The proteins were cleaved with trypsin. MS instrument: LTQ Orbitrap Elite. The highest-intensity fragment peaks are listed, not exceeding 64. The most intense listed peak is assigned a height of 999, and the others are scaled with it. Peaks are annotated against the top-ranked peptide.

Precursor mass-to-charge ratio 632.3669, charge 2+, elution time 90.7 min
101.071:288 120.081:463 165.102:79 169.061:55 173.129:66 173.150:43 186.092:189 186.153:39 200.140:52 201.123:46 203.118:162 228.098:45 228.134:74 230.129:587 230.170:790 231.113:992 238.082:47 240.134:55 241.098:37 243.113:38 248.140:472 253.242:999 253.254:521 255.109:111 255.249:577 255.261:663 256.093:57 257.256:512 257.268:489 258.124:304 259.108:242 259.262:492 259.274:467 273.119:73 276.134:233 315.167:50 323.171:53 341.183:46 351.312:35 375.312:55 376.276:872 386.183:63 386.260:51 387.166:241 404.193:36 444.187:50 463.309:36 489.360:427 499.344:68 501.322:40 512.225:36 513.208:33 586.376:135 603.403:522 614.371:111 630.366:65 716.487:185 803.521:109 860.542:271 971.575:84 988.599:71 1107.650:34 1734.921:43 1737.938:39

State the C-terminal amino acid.
Residue: lysine (K).

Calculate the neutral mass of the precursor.
1262.719 Da, found by subtracting 1.00728 from the m/z and multiplying the difference by 2.

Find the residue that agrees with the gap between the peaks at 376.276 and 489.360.
The gap comes to 113.084. The residue that fits is leucine or isoleucine (L/I), residue mass 113.084.

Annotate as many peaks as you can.
376.276	y1
489.360	y2
603.403	y3
716.487	y4
803.521	y5
860.542	y6
988.599	y7
276.134	b2
404.193	b3
586.376	y3-NH3
971.575	y7-NH3
258.124	b2-H2O
259.108	b2-NH3
386.183	b3-H2O
387.166	b3-NH3
444.187	b4-NH3
101.071	a1
248.140	a2
255.109	QGS-H2O internal
273.119	QGS internal
315.167	SLN internal
120.081	imm(F)
230.170	tag ion

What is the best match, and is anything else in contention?
#1 QFQGSLNIK[TMT6plex], probability 0.99

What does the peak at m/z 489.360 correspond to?
Ion: y2. m/z: 489.360. Corresponds to the last 2 residues (IK), charge 1+.

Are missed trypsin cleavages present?
It has none.

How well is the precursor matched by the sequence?
Calculated m/z: 632.3666; error: +0.5 ppm.